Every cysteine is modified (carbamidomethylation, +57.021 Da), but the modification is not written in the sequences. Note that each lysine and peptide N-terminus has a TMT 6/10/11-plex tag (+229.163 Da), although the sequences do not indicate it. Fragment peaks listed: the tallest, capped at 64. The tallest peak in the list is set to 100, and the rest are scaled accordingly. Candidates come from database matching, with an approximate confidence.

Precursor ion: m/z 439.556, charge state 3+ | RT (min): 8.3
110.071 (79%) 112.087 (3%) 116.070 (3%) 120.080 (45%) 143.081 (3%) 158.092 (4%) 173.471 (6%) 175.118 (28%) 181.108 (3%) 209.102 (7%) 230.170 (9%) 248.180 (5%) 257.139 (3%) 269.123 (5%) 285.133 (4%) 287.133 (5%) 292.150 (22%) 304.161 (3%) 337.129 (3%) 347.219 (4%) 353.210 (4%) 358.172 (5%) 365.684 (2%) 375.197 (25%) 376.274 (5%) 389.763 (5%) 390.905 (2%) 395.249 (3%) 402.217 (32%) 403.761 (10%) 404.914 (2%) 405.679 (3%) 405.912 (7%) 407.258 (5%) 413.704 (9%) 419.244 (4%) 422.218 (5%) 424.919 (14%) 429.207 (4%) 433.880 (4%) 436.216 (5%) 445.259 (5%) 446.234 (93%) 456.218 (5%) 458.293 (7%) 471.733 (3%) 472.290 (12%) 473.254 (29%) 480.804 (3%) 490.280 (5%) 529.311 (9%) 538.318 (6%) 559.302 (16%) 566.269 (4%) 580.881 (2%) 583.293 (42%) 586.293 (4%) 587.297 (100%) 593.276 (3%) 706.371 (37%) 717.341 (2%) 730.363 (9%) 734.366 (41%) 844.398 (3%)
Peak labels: 110.071: H immonium | 112.087: R-NH3 immonium | 120.080: F immonium | 143.081: int. AA | 158.092: y1-NH3 | 175.118: y1 | 181.108: int. HA-CO | 209.102: int. HA | 230.170: intact tag | 257.139: int. FH-CO | 285.133: int. FH | 287.133: y2-NH3 | 292.150: y5^2+ | 304.161: y2 | 358.172: y3-NH3 | 365.684: y6^2+ | 375.197: y3 | 402.217: b2 | 413.704: y7-H2O^2+ | 429.207: y4-NH3 | 433.880: precursor-NH3^3+ | 436.216: b6^2+ | 445.259: a3 | 446.234: y4 | 471.733: b7^2+ | 473.254: b3 | 559.302: a4 | 566.269: y5-NH3 | 583.293: y5 | 587.297: b4 | 706.371: a5 | 717.341: b5-NH3 | 730.363: y6 | 734.366: b5 | 844.398: y7
Proposed peptide: GDANFHAAER (prob. 0.99)
Mods: only the fixed ones
Calculated mass: 1315.6472 Da
Cleavages seen: 8 of 9
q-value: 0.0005
Species: Chaetomium thermophilum
Measured neutral mass: 1315.646 Da
Order not fixed by the main ion series: G1-D2

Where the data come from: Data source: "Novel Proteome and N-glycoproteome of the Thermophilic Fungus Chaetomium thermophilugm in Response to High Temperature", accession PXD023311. Derived from Thermochaetoides thermophila. Proteolysis was carried out with trypsin. For these measurements the instrument was Q Exactive Plus and fragmentation was done by HCD.